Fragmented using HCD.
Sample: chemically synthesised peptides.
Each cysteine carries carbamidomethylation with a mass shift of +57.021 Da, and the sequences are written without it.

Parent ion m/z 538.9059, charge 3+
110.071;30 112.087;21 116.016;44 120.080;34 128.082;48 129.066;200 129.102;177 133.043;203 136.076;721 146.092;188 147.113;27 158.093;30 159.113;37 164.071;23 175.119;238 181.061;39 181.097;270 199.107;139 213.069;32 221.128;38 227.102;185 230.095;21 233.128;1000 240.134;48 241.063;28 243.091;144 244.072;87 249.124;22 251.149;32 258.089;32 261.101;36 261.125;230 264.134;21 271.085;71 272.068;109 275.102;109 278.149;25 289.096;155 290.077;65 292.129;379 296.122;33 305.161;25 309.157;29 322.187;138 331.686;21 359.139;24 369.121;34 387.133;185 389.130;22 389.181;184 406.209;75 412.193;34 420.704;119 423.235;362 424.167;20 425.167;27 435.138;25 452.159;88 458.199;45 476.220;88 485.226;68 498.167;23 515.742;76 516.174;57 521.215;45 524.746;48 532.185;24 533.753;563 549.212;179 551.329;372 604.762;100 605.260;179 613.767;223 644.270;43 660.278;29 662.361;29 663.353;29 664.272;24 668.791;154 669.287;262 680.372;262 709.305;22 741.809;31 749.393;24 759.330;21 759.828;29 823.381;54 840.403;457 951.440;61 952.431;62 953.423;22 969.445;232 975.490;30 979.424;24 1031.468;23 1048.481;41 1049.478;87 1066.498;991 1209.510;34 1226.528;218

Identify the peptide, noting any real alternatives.
1. PYQCPECEKTFR (0.99)

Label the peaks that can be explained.
112.09: Imm-R-NH3, 120.08: Imm-F, 133.04: Imm-C(cam), 136.08: Imm-Y, 158.09: y1-NH3, 175.12: y1, 199.11: PE-CO internal, 221.13: TF-CO internal, 227.10: PE internal, 230.10: CP-CO internal, 233.13: a2, 249.12: TF internal, 258.09: CP internal, 261.10: QC-CO internal, 261.13: b2, 264.13: YQ-CO internal, 289.10: QC internal, 292.13: YQ internal, 305.16: y2-NH3, 322.19: y2, 331.69: y5-H2O^2+, 369.12: CPE-H2O internal, 387.13: CPE internal, 389.18: b3, 406.21: y3-NH3, 412.19: y6-NH3^2+, 420.70: y6^2+, 423.24: y3, 452.16: YQC internal, 476.22: y7-H2O^2+, 485.23: y7^2+, 516.17: PECE internal, 521.22: a4, 524.75: y8-H2O^2+, 532.19: b4-NH3, 533.75: y8^2+, 549.21: b4, 551.33: y4, 604.76: y9-H2O^2+, 605.26: y9-NH3^2+, 613.77: y9^2+, 644.27: PECEK internal, 662.36: y5-H2O, 668.79: y10-H2O^2+, 669.29: y10-NH3^2+, 680.37: y5, 759.33: y11^2+, 759.83: y11^2+ 13C, 823.38: y6-NH3, 840.40: y6, 951.44: y7-H2O, 969.45: y7, 1048.48: y8-H2O, 1049.48: y8-NH3, 1066.50: y8, 1209.51: y9-NH3, 1226.53: y9

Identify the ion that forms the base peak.
m/z 233.128 corresponds to a2, i.e. the first 2 residues (PY), charge 1+, minus CO.

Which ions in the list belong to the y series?
y1, y2, y3, y4, y5, y6, y7, y8, y9 and y11.